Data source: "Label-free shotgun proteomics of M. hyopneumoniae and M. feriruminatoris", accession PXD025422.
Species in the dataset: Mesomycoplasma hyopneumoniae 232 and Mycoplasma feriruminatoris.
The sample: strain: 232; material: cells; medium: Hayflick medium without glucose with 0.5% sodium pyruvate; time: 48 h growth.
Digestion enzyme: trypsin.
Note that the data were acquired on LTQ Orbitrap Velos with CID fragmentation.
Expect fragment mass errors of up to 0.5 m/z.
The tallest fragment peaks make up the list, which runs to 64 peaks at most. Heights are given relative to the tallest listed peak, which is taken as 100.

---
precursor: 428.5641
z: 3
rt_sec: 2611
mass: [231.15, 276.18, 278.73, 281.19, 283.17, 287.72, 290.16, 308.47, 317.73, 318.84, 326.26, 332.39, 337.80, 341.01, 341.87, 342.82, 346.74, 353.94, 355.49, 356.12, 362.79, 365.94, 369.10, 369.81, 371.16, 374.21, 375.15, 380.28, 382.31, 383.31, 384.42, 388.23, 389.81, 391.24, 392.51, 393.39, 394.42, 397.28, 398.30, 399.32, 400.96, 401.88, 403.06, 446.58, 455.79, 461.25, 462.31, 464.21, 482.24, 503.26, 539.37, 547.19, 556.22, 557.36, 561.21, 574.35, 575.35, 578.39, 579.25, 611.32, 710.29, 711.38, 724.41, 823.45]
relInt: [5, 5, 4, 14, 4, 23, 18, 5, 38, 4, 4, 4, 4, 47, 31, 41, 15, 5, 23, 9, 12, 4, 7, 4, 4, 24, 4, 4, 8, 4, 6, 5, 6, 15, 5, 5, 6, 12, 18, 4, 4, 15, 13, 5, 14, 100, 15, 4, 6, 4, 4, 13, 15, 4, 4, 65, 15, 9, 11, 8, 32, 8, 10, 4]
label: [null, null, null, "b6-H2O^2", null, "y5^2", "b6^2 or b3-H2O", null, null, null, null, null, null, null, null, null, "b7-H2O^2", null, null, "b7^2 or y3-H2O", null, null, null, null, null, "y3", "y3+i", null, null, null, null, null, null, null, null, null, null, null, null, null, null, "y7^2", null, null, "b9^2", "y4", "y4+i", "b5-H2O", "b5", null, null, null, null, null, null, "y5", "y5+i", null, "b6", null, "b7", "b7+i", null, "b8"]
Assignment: VAHSSPMLSLNK
Confidence in the match: 0.99
Not ruled out: none found
Mods: none
Error: +0.1 ppm
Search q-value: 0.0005
Organism: Mesomycoplasma hyopneumoniae
Precursor neutral mass: 1282.670 Da
Order taken from the database: V1-S5, L10-K12